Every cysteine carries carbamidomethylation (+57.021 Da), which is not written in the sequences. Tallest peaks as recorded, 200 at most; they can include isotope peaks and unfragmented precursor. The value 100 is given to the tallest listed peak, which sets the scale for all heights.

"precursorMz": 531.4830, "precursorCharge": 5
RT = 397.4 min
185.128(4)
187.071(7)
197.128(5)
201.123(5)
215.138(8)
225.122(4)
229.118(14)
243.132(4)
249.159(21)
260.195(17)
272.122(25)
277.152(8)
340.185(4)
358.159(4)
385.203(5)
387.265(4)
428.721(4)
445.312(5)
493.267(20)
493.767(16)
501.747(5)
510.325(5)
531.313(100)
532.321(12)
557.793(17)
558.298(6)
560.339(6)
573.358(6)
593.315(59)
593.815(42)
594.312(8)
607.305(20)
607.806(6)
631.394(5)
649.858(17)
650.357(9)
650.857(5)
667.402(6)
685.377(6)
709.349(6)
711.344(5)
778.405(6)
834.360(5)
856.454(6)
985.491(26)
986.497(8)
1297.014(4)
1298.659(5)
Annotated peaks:
* 445.312 = y_4+
* 560.339 = y_5+ +D
* 493.267 = y_9++
* 557.793 = y_10++ +E
* 593.315 = y_11++ +A
* 649.858 = y_12++ +L
* 685.377 = y_13++ +A
* 778.405 = y_15++ +DA
* 277.152 = b_2+ +YI
* 856.454 = b_7+
* 985.491 = b_8+ +E
* 607.305 = b_10++ +ID
* 249.159 = a_2+
* 185.128 = AL internal
* 187.071 = DA internal
* 197.128 = TL-H2O internal
* 201.123 = ID-CO internal
* 215.138 = TL internal
* 225.122 = LE-H2O internal
* 229.118 = ID internal
* 243.132 = LE internal
* 358.159 = EID internal
* 493.767 = y_9++ isotope
* 558.298 = y_10++ isotope
* 593.815 = y_11++ isotope
* 594.312 = y_11++ 2nd isotope
* 607.806 = b_10++ isotope
* 650.357 = y_12++ isotope
* 650.857 = y_12++ 2nd isotope
* 986.497 = b_8+ isotope
Leading candidate: YIVHTLEEIDAALAEGRPDDGLKK, 99%
Monoisotopic mass: 2652.3759 Da; Mass error: +1.0 ppm; Matched intensity: 63%; Source protein: Outer dynein arm-docking complex subunit 4 (TRIADDRAFT_30804, B3S849); Measured neutral mass: 2652.379 Da; Stretches of unproven order: Y1-I2, V3-E7, G16-D19, G21-K24

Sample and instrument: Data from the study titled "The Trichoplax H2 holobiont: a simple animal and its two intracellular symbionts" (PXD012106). Species: Trichoplax sp. H2. Protease used: trypsin. Run on Q Exactive, fragmented with HCD.